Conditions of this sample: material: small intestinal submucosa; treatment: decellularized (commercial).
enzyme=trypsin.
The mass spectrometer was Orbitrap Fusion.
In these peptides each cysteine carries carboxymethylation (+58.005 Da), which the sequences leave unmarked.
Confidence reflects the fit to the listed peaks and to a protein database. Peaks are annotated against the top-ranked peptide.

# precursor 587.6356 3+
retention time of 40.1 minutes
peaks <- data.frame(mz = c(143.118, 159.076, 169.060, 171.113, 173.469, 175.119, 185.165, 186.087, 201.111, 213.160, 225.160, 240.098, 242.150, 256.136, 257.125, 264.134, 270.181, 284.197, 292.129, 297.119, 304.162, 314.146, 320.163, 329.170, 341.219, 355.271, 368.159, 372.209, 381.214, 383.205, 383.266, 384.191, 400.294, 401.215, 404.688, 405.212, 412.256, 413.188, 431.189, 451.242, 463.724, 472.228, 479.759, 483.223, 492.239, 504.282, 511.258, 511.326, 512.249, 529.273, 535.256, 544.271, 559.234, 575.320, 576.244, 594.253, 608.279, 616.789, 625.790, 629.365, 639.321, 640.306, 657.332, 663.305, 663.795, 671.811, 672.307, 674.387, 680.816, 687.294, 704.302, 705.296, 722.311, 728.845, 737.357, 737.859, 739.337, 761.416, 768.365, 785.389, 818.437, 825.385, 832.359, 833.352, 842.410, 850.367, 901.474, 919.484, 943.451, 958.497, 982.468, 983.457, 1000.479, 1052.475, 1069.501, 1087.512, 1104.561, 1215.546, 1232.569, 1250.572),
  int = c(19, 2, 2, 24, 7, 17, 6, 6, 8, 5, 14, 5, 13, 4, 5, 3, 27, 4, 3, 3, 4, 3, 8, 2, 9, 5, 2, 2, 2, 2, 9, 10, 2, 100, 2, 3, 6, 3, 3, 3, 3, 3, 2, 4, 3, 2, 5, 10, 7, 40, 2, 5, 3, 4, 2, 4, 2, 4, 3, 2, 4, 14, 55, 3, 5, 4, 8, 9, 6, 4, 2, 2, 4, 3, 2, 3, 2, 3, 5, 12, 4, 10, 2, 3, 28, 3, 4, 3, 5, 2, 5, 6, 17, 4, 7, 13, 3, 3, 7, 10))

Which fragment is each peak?
175.119  y1
304.162  y2
401.215  y3
201.111  y3^2
529.273  y4
657.332  y5
329.170  y5^2
785.389  y6
842.410  y7
943.451  y8
472.228  y8^2
1000.479  y9
1087.512  y10
1250.572  y11
625.790  y11^2
171.113  b2
270.181  b3
383.266  b4
511.326  b5
674.387  b6
761.416  b7
818.437  b8
919.484  b9
1104.561  b11
383.205  y3-18
384.191  y3-17
511.258  y4-18
512.249  y4-17
256.136  y4-18^2
639.321  y5-18
640.306  y5-17
320.163  y5-18^2
768.365  y6-17
825.385  y7-17
463.724  y8-17^2
982.468  y9-18
983.457  y9-17
1069.501  y10-18
535.256  y10-18^2
1232.569  y11-18
616.789  y11-18^2
680.816  y12-18^2
737.357  y13-18^2
737.859  y13-17^2
901.474  b9-18
958.497  b10-18
143.118  a2
355.271  a4
159.076  GT internal
185.165  VL-28 internal
186.087  GQ internal
213.160  VL internal
242.150  LQ internal
257.125  QQ internal
264.134  QY-28 internal
284.197  AVL internal
292.129  QY internal
314.146  GQQ internal
341.219  VLQ internal
405.212  LQY internal
412.256  AVLQ internal
504.282  VLQY internal

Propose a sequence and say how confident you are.
VAVLQYSGTGQQQPER
How sure: 99%
Runners-up: none in contention

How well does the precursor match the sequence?
The theoretical value, m/z 587.6357, yields a relative error of -0.2 ppm.

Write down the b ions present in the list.
b2, b3, b4, b5, b6, b7, b8, b9 and b11.

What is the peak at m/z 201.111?
m/z 201.111 is labelled y3^2, which refers to the last 3 residues (PER), charge 2+.